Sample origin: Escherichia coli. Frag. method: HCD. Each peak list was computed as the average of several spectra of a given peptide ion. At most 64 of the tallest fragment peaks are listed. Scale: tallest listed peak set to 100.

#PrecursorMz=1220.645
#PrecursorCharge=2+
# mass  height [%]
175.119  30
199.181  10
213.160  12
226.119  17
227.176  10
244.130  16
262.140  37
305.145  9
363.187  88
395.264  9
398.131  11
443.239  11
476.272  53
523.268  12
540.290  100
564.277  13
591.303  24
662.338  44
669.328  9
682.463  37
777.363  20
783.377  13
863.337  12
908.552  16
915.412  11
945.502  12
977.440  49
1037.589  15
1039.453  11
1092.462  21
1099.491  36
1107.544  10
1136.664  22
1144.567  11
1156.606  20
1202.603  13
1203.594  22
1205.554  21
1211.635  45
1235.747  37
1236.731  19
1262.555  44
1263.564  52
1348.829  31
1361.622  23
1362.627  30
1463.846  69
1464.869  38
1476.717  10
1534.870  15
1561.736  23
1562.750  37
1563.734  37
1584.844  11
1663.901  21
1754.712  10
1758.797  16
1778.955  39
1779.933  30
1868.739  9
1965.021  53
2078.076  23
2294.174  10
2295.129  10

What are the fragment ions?
199.18 = a(2); 213.16 = internal VL; 227.18 = b(2); 244.13 = y(2)-H2O; 262.14 = y(2); 363.19 = y(3); 395.26 = b(4)-H2O; 476.27 = y(4); 591.30 = y(5); 662.34 = y(6); 682.46 = b(6); 777.36 = y(7); 908.55 = b(8); 977.44 = y(9); 1037.59 = b(9); 1092.46 = y(10); 1107.54 = y(20)(2+); 1136.66 = b(10); 1205.55 = y(11); 1211.64 = p-H2O(2+); 1235.75 = b(11); 1236.73 = b(11) isotope; 1348.83 = b(12); 1463.85 = b(13); 1464.87 = b(13) isotope; 1534.87 = b(14); 1663.90 = b(15); 1778.96 = b(16); 1779.93 = b(16) isotope; 1965.02 = b(18); 2078.08 = b(19); 2294.17 = b(21)

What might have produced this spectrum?
LISVLRPEEVVLDAEDADITDK - 99%

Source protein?
Uracil permease (uraA, P0AGM7), residues 408 to 429.